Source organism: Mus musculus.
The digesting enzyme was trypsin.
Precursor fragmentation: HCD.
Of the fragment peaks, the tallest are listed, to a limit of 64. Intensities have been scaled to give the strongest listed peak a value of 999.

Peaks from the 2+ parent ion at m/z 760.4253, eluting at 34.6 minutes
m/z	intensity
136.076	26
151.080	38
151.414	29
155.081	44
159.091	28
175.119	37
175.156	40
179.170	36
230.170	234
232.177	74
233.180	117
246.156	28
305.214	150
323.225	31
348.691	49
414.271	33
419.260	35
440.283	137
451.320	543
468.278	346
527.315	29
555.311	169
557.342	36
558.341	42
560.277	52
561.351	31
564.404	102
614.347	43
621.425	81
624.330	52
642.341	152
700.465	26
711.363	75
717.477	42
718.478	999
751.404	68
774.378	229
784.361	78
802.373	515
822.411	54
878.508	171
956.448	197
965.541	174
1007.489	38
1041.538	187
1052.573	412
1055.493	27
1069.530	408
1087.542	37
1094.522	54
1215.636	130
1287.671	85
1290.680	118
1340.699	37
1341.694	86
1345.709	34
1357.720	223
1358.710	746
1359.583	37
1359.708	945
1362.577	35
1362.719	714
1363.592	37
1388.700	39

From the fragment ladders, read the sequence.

Converting the precursor at m/z 760.4253 (2+) to neutral mass gives 1518.836 Da.

y series, reading in from the C-terminus, initial value water plus a proton (19.018):
y1 451.320: +432.302 = K(+304.21)
y2 564.404: +113.084 = L/I
y3 621.425: +57.021 = G
y4 718.478: +97.053 = P
y5 878.508: +160.030 = C(+57.02)
y6 965.541: +87.033 = S
y7 1052.573: +87.032 = S
Step from the final y ion to the whole peptide (MH+): 467.27 = Y with the terminal +304.21

b ions, from the N-terminus, starting at a proton (1.007):
b1 468.278: +467.271 = Y with the terminal +304.21
b2 555.311: +87.033 = S
b3 642.341: +87.030 = S
b4 802.373: +160.032 = C(+57.02)
b6 956.448: +154.075 = a gap consistent with G + P
b7 1069.530: +113.082 = L/I
From the last b ion up to MH+ less water: 432.30 = K(+304.21)

The sequence assigned to this spectrum is [+304.2071]-YSSC[+57.0215]PGIK[+304.2071], and its computed mass is 1518.836 Da. The mass differences alone cannot distinguish L from I.

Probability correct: 99%
Fragment assignments: imm. Y at 136.076, int. PG at 155.081, cleaved tag at 305.214, a1 at 440.283, y1 at 451.320, b1 at 468.278, a2 at 527.315, b2 at 555.311, y2 at 564.404, a3 at 614.347, y3 at 621.425, b3-H2O at 624.330, b3 at 642.341, y4-H2O at 700.465, y4 at 718.478, a4 at 774.378, b4-H2O at 784.361, b4 at 802.373, y5 at 878.508, b6 at 956.448, y6 at 965.541, a7 at 1041.538, y7 at 1052.573, b7 at 1069.530